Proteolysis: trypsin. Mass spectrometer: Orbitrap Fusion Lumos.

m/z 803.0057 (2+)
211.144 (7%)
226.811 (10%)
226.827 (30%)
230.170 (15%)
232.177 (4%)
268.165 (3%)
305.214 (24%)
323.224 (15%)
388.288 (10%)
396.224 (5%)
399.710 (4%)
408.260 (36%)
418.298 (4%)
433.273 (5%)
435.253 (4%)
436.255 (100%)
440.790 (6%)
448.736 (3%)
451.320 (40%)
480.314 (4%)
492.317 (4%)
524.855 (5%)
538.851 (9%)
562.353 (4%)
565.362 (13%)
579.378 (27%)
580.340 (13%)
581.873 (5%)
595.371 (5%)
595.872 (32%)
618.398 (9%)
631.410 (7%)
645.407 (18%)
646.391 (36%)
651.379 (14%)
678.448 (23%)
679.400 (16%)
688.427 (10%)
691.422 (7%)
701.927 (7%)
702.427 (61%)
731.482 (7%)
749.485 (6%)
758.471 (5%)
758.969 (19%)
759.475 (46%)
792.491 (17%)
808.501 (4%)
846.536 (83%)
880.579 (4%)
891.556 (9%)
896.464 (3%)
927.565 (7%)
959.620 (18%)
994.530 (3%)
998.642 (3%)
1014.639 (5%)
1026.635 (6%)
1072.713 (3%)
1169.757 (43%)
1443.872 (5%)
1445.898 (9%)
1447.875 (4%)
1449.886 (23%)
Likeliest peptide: [TMTpro]-MPILPAVQK[TMTpro] (prob. 99%)
PTMs: a TMTpro tag on the N-terminus and a TMTpro tag on K9; Chemical formula: C62[13C]14H131N13[15N]4O17S; Calculated monoisotopic mass: 1603.9981 Da; Precursor error: -0.8 ppm; Backbone bonds with an ion: 8 of 8
Annotation:
m/z 436.255: b1
m/z 846.536: y5
m/z 759.475: b4
m/z 1169.757: y8
m/z 451.320: y1
m/z 646.391: b3
m/z 408.260: a1
m/z 579.378: y2
m/z 305.214: tag ion
m/z 678.448: y3
m/z 959.620: y6
m/z 618.398: a3
m/z 731.482: a4
m/z 927.565: b6
m/z 211.144: int PI
m/z 1026.635: b7
m/z 749.485: y4
m/z 396.224: int PAVQ
m/z 562.353: y2-NH3
m/z 492.317: int PILPA
m/z 480.314: y6++
m/z 1072.713: y7
m/z 998.642: a7
m/z 268.165: int PAV